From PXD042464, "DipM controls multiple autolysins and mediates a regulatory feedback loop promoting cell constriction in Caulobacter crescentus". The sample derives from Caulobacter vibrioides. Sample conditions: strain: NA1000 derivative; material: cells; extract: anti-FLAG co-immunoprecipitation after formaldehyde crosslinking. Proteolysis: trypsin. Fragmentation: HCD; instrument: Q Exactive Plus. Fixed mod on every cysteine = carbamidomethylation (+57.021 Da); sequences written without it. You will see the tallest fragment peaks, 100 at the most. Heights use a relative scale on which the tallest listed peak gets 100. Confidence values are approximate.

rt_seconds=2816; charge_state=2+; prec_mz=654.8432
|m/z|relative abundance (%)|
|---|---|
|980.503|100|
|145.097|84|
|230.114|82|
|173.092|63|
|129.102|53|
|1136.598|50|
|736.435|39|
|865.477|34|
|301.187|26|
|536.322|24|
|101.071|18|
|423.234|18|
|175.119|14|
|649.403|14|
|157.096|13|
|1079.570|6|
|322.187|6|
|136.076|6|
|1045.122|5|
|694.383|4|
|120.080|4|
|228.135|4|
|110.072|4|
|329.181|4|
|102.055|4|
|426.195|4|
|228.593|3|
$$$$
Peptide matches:
#1 TAGVDESILTFR (0.99)
Mods: none | Monoisotopic mass: 1307.6721 Da | Precursor error: -0.2 ppm | Matched intensity: 94% | Cleavages seen: 10 of 11 | Protein: Dihydroxy-acid dehydratase (ilvD, B8H367) | Residues: 438-449 | Organism: Caulobacter vibrioides | Order not shown by the fragments: T1-A2
Explained peaks:
102.06  immonium E
120.08  immonium F
129.10  internal GV-CO
145.10  a2
157.10  internal GV
173.09  b2
175.12  y1
228.14  internal AGV
230.11  b3
301.19  a4
322.19  y2
329.18  b4
423.23  y3
426.20  b5-H2O
536.32  y4
649.40  y5
736.44  y6
865.48  y7
980.50  y8
1079.57  y9
1136.60  y10